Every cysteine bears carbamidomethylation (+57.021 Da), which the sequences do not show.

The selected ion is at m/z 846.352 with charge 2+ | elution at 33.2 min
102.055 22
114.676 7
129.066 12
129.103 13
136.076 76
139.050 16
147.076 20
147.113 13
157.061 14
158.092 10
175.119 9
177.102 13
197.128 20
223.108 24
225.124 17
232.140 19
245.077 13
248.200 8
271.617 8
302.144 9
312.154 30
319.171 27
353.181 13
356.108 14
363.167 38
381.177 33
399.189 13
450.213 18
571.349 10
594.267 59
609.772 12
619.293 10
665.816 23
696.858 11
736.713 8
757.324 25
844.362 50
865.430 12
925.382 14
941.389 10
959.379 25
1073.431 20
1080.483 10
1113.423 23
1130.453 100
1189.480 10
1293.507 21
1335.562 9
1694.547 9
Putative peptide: [Gln->pyro-Glu]-QISSYGNDSYGSMSGR, near certain
Mods: cyclisation to pyroglutamate on the N-terminus; Calculated monoisotopic mass: 1690.6893 Da; Intensity explained: 58%; Bond coverage: 12 of 15; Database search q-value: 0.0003; Precursor neutral mass: 1690.689 Da; Order not fixed by the main ion series: Q1-I2, N7-D8, G11-S12
Peak identities: 1130.453 (y11+) | 136.076 (imm(Y)) | 594.267 (y6+) | 844.362 (y8+) | 381.177 (b4-H2O+) | 312.154 (b3+) | 319.171 (y3+) | 757.324 (y7+) | 1113.423 (y11-NH3+) | 1293.507 (y12+) | 197.128 (a2+) | 1073.431 (y10+) | 232.140 (y2+) | 450.213 (y4+) | 225.124 (b2+) | 399.189 (b4+) | 158.092 (y1-NH3+) | 175.119 (y1+) | 302.144 (y3-NH3+)

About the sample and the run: Enzyme: trypsin. Acquisition: HCD on Q Exactive HF.